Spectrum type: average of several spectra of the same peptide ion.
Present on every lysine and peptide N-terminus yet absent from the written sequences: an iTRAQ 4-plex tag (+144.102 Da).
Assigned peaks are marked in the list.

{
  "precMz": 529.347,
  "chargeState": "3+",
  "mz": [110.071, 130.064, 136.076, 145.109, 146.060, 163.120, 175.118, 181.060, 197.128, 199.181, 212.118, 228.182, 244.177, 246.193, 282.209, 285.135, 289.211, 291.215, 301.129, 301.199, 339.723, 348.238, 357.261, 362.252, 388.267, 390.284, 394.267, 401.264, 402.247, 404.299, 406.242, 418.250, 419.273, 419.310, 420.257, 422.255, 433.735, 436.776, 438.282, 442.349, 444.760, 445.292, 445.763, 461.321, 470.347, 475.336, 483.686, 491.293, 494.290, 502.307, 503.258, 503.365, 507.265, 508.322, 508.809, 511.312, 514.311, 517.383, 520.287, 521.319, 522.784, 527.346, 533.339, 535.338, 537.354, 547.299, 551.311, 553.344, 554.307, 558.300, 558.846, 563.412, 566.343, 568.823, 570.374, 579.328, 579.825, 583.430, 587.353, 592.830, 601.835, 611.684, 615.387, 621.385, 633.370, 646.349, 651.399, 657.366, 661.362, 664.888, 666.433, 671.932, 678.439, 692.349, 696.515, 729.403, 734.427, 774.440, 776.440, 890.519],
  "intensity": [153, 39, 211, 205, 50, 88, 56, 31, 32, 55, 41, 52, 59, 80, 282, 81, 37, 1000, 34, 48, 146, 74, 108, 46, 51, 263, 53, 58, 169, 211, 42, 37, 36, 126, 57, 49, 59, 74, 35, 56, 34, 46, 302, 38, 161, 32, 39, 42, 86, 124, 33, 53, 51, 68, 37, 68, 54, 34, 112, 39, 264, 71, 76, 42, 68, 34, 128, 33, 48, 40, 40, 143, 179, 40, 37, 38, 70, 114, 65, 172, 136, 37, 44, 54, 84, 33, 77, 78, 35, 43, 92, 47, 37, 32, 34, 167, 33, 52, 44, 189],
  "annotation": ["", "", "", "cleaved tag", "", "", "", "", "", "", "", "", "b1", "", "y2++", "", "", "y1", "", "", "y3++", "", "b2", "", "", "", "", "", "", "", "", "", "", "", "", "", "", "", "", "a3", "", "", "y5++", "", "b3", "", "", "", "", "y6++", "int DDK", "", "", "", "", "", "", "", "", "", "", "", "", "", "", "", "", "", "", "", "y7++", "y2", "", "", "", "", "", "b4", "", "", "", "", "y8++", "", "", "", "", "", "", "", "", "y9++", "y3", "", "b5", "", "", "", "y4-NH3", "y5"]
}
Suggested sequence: VIIIIPDDKK
Posterior probability: 99%
Alternative assignments: nothing close
Molecular formula: C66[13C]9H132N15[15N]3O18
Calculated monoisotopic mass: 1585.0180 Da
Intensity explained: 36%

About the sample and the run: The sample was obtained from Plasmodium falciparum. Peptide fragmentation: HCD.